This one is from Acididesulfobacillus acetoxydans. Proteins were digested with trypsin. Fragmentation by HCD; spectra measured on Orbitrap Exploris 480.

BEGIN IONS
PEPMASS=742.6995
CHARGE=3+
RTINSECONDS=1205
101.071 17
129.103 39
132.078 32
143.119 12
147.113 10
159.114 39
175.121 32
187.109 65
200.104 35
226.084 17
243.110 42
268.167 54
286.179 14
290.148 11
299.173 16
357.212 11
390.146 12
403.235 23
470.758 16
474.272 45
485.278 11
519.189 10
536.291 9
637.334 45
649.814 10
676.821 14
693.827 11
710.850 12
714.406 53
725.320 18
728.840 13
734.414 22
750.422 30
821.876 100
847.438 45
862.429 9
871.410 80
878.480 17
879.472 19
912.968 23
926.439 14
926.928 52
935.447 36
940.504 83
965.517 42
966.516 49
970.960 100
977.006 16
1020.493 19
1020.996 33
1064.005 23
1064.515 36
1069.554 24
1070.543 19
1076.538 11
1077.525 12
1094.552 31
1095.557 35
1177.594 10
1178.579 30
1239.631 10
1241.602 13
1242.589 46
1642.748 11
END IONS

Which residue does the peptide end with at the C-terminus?
K = lysine.

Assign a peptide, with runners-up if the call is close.
#1 VSVAQVGEEEEEPEPQRWK - 99%

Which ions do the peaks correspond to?
147.11: y1
714.41: y5
940.50: y7
470.76: y7++
1069.55: y8
728.84: y11++
1642.75: y13
821.88: y13++
871.41: y14++
935.45: y15++
970.96: y16++
1020.49: y17++
1064.01: y18++
187.11: b2
286.18: b3
357.21: b4
485.28: b5
129.10: y1-H2O
926.44: y15-H2O++
926.93: y15-NH3++
268.17: b3-H2O
159.11: a2
200.10: int AQ
299.17: int VAQ
101.07: immonium Q
1021.00: y17++ isotope
1064.52: y18++ isotope
Likely interfering peptide: NQM[Oxidation]ESQLYALDR, charge 2, m/z 742.35; its peaks: y1 175.12, b2 243.11, y2 290.15, b3 390.15, y3 403.24, y4 474.27, b4 519.19, y5 637.33, y6 750.42, y7 878.48, y8 965.52, y9 1094.55